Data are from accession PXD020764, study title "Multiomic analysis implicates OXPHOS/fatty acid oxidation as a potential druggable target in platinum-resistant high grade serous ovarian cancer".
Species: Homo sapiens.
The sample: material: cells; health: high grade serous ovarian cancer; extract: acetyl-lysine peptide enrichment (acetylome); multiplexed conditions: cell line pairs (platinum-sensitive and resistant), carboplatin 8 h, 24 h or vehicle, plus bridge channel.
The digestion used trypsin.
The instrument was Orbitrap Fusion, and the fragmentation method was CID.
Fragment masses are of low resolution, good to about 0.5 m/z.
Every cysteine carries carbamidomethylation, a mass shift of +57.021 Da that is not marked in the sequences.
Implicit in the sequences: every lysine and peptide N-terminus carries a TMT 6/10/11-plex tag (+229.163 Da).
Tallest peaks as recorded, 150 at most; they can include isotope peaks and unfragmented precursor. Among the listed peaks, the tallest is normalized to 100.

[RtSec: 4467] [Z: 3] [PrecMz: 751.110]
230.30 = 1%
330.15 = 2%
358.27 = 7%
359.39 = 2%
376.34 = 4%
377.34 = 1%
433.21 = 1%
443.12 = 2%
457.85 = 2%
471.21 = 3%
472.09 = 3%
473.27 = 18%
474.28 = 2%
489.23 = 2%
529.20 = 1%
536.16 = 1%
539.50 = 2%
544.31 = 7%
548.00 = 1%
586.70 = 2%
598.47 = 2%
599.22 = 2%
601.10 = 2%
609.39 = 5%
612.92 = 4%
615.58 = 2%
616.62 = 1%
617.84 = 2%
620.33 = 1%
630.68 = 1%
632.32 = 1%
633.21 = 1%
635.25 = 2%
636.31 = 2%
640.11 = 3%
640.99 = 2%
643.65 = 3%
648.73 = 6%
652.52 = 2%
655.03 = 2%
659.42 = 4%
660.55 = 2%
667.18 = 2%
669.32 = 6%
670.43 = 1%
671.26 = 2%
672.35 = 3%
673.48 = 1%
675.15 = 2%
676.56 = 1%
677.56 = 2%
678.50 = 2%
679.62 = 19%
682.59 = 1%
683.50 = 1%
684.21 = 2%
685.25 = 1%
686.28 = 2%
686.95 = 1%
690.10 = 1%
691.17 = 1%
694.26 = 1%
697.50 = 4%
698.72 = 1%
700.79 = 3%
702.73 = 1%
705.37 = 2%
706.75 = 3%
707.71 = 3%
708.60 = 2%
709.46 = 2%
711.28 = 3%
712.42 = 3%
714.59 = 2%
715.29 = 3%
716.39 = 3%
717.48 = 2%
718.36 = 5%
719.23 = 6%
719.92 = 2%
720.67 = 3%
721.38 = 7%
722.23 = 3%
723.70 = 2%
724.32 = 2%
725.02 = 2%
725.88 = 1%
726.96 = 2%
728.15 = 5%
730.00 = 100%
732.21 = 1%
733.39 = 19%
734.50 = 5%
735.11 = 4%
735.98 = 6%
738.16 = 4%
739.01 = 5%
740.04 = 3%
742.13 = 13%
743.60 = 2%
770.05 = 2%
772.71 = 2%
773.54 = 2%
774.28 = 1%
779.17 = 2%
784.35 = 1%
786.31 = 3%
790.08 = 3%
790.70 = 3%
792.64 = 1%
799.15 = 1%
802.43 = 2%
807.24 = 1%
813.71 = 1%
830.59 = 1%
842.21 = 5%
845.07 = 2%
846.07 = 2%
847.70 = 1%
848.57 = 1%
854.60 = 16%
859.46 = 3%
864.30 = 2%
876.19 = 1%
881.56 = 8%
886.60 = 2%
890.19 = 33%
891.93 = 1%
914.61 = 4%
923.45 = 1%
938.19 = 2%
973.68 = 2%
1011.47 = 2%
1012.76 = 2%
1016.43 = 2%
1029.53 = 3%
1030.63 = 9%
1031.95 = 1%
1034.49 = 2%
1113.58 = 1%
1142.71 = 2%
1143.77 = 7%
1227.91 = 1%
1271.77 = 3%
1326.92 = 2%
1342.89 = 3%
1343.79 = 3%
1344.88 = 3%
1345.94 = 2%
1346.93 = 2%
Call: LHHVVVYFIQNQAPK
Estimated probability: 99%
Modified residues: only the fixed ones | Bond coverage: 7 of 14 | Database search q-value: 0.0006 | Protein: Ubiquitin carboxyl-terminal hydrolase 25 (USP25, Q9UHP3) | Location: 804-818
Peaks accounted for:
mz,ion
376.34,y1
473.27,y2
544.31,y3
672.35,y4
716.39,b4
612.92,b8^2
733.39,b10^2
854.60,b12^2
890.19,b13^2
358.27,y1-H2O
359.39,y1-H2O iso1
377.34,y1 iso1
474.28,y2 iso1
673.48,y4 iso1
717.48,b4 iso1